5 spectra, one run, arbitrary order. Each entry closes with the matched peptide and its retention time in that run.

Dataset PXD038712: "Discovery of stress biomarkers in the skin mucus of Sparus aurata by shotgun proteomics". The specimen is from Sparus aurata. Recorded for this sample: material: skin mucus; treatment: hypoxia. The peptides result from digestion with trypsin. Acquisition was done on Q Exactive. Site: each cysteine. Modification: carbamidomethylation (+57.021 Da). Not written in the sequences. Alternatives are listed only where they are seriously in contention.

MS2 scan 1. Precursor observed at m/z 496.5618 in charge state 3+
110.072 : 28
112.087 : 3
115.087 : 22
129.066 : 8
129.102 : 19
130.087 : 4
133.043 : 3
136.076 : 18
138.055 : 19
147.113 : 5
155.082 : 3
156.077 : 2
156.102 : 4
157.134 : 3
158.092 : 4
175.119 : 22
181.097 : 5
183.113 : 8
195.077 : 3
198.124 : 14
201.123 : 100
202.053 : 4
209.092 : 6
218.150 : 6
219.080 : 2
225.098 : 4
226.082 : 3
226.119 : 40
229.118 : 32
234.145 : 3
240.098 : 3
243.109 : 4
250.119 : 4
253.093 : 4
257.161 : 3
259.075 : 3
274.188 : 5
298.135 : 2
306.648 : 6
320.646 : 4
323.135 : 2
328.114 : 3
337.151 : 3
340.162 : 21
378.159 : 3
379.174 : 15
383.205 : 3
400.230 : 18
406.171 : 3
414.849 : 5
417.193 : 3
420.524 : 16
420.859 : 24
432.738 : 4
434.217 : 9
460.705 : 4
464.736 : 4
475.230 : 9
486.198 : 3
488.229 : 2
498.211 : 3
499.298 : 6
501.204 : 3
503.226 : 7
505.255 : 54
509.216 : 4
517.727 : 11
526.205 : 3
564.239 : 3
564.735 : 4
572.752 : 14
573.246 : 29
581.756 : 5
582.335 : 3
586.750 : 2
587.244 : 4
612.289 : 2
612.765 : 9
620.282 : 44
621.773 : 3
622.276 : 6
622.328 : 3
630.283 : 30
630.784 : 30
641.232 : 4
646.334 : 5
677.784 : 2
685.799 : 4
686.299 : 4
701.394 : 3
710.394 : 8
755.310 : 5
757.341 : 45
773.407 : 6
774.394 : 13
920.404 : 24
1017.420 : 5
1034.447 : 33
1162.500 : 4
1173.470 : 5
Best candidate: VEPQNYHDACVR
Chance of being right: 0.99
Ion assignments:
110.072 → immonium H
112.087 → immonium R-NH3
133.043 → immonium C(cam)
136.076 → immonium Y
158.092 → y1-NH3+
175.119 → y1+
198.124 → int(PQ-CO)
201.123 → a2+
225.098 → int(HD-CO)
226.119 → int(PQ)
229.118 → b2+
243.109 → int(QN)
253.093 → int(HD)
257.161 → y2-NH3+
274.188 → y2+
340.162 → int(PQN)
379.174 → y6++
406.171 → int(QNY)
417.193 → y3-NH3+
420.524 → y10+++
420.859 → y10+++ isotope
434.217 → y3+
460.705 → y7++
488.229 → y4-NH3+
503.226 → int(PQNY)
505.255 → y4+
509.216 → y8-NH3++
517.727 → y8++
572.752 → y9-H2O++
573.246 → y9-NH3++
581.756 → y9++
620.282 → y5+
621.773 → y10-NH3++
630.283 → y10++
630.784 → y10++ isotope
685.799 → y11-H2O++
686.299 → y11-H2O++ isotope
755.310 → int(PQNYHD)
757.341 → y6+
920.404 → y7+
1017.420 → y8-NH3+
1034.447 → y8+
1162.500 → y9+
tR = 20.4 min

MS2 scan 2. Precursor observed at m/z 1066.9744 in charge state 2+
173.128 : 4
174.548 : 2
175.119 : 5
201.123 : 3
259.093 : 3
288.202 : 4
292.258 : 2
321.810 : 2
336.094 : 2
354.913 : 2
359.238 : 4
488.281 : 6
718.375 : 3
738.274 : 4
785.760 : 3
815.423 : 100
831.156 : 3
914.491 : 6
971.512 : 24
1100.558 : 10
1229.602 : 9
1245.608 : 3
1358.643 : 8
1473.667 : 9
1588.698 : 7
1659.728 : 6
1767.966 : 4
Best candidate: SIDGTADDEEEGVPTEEAIR
Chance of being right: 0.99
Ion assignments:
173.128 → a2+
175.119 → y1+
201.123 → b2+
259.093 → int(EE)
288.202 → y2+
359.238 → y3+
488.281 → y4+
718.375 → y6+
815.423 → y7+
914.491 → y8+
971.512 → y9+
1100.558 → y10+
1229.602 → y11+
1358.643 → y12+
1473.667 → y13+
1588.698 → y14+
1659.728 → y15+
tR = 66.8 min

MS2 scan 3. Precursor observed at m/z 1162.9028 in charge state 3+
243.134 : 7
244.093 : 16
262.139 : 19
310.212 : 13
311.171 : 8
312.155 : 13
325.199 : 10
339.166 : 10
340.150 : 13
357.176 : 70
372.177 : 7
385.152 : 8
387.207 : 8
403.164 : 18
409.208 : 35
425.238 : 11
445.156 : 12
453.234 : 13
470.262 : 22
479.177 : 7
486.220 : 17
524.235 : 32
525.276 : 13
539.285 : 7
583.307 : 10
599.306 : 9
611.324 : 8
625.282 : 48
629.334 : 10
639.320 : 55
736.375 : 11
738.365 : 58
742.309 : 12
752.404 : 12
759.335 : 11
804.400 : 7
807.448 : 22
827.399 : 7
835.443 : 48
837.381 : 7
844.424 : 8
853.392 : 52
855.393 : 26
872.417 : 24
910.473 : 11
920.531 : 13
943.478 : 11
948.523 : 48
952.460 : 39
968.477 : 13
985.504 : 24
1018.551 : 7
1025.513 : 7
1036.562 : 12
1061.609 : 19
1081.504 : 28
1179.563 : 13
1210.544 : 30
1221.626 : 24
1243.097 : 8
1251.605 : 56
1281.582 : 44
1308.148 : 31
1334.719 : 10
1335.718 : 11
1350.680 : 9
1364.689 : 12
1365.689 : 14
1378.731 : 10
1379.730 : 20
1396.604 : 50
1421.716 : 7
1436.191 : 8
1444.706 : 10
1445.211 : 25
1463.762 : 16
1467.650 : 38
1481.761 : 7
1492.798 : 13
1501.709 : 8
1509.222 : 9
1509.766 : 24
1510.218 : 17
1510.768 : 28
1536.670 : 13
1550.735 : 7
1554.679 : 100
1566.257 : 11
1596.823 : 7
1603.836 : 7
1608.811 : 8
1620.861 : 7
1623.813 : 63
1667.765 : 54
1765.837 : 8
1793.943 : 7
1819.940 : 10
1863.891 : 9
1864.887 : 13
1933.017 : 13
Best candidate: LNELECLLPARAENPVISADAEEVDLTDFDK
Chance of being right: 0.98
Ion assignments:
243.134 → int(EL)
244.093 → int(NE)
262.139 → y2+
310.212 → int(PVI)
311.171 → int(NPV)
325.199 → int(PAR)
339.166 → b3-H2O+
340.150 → b3-NH3+
357.176 → b3+
372.177 → int(ELE)
385.152 → int(LEC-H2O)
387.207 → int(CLL)
403.164 → int(LEC)
409.208 → y3+
445.156 → int(DAEE)
453.234 → b4-NH3+
470.262 → b4+
479.177 → int(TDFD)
486.220 → int(NELE)
524.235 → y4+
525.276 → int(PARAE)
583.307 → int(PVISAD)
599.306 → b5+
625.282 → y5+
639.320 → int(PARAEN)
738.365 → y6+
742.309 → b6-NH3+
759.335 → b6+
844.424 → a7+
853.392 → y7+
855.393 → b7-NH3+
872.417 → b7+
910.473 → b16++
952.460 → y8+
968.477 → b8-NH3+
985.504 → b8+
1081.504 → y9+
1210.544 → y10+
1243.097 → y23-NH3++
1251.605 → y23++
1281.582 → y11+
1308.148 → y24++
1364.689 → y25++
1396.604 → y12+
1436.191 → y26-NH3++
1444.706 → y26++
1445.211 → y26++ isotope
1467.650 → y13+
1509.222 → y27++
1509.766 → b13+
1510.768 → b13+ isotope
1536.670 → y14-H2O+
1554.679 → y14+
1623.813 → b14+
1667.765 → y15+
1819.940 → b16+
1863.891 → y17+
1864.887 → y17+ isotope
1933.017 → b17+
tR = 140.6 min

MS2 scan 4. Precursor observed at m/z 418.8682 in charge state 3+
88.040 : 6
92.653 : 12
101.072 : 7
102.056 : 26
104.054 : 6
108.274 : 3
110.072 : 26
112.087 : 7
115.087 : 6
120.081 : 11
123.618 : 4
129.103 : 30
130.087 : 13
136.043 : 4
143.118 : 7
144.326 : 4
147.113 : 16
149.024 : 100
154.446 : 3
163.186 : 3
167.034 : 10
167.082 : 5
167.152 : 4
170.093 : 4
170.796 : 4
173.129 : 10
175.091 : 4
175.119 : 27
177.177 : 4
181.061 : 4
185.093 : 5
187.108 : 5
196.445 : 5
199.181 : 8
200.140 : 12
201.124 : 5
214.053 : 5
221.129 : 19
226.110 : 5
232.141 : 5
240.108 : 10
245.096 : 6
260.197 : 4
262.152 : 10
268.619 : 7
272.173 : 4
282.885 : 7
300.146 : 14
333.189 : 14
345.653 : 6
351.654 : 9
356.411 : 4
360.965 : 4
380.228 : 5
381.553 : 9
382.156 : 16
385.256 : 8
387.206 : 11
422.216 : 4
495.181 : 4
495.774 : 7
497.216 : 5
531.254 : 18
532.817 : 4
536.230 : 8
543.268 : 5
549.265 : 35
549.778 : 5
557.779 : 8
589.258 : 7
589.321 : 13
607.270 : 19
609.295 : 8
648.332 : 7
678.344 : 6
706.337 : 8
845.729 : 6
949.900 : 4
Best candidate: HPM(ox)PGAVESASR
Chance of being right: 0.99
Ion assignments:
102.056 → immonium E
104.054 → immonium M
110.072 → immonium H
112.087 → immonium R-NH3
175.119 → y1+
240.108 → b4++
262.152 → y2+
268.619 → b5++
333.189 → y3+
382.156 → b3+
531.254 → y5-H2O+
536.230 → b5+
543.268 → b6-CH4SO+
549.265 → y5+
589.258 → b6-H2O+
607.270 → b6+
648.332 → y6+
678.344 → a7+
706.337 → b7+
tR = 19.0 min

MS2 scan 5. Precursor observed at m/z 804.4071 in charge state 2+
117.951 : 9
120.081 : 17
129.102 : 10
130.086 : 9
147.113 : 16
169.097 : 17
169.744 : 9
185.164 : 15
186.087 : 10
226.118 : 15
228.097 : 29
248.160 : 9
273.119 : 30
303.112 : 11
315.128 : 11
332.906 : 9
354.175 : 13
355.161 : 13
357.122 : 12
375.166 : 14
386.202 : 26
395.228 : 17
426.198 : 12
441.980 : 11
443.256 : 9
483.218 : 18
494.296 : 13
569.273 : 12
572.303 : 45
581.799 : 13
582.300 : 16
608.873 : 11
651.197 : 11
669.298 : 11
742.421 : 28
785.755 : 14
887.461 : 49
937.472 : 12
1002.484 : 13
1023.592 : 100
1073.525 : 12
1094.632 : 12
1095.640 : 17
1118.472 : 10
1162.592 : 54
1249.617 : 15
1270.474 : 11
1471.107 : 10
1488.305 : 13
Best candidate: GTSLSPQQEWVFTK
Chance of being right: 0.99
Ion assignments:
120.081 → immonium F
129.102 → y1-H2O+
130.086 → y1-NH3+
147.113 → y1+
228.097 → b3-H2O+
248.160 → y2+
354.175 → int(PQQ)
395.228 → y3+
483.218 → int(PQQE)
494.296 → y4+
581.799 → y9++
582.300 → y9++ isotope
669.298 → int(PQQEW)
937.472 → y7+
1162.592 → y9+
1249.617 → y10+
tR = 87.8 min